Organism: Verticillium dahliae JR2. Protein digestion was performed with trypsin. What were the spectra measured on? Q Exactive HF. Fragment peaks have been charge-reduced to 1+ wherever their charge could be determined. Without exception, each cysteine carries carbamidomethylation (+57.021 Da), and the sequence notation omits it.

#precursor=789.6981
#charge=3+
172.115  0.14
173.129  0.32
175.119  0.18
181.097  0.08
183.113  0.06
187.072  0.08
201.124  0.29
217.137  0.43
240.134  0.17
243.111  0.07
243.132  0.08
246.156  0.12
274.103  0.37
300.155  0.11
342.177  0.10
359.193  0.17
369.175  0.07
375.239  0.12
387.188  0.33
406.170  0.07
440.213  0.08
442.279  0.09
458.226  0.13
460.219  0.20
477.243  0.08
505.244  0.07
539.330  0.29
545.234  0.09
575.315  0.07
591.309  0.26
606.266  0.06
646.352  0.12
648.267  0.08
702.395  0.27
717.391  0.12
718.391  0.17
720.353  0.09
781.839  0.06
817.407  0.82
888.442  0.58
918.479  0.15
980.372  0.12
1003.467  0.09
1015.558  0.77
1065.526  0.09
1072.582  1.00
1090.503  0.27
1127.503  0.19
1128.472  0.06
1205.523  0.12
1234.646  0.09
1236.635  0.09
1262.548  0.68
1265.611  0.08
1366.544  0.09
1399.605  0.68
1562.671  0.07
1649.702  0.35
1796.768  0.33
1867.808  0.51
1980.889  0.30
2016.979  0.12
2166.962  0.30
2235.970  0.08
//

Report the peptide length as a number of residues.
22 residues in total.

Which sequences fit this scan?
1. ISGEIAFSYHGDSDAPESESIR: firm, 99%

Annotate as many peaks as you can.
  173.13 a(2)
  175.12 y(1)
  183.11 b(2)-H2O
  187.07 internal GE
  201.12 b(2)
  240.13 b(3)-H2O
  243.13 internal EI
  274.10 internal SGE
  300.16 internal GEI
  359.19 a(4)
  369.18 b(4)-H2O
  375.24 y(3)
  387.19 b(4)
  591.31 y(5)
  720.35 y(6)
  781.84 y(14)++
  817.41 y(7)
  888.44 y(8)
  1003.47 y(9)
  1090.50 y(10)
  1127.50 y(21)++
  1205.52 y(11)
  1262.55 y(12)
  1399.61 y(13)
  1562.67 y(14)
  1649.70 y(15)
  1796.77 y(16)
  1867.81 y(17)
  1980.89 y(18)
  2166.96 y(20)
  2235.97 y(21)-H2O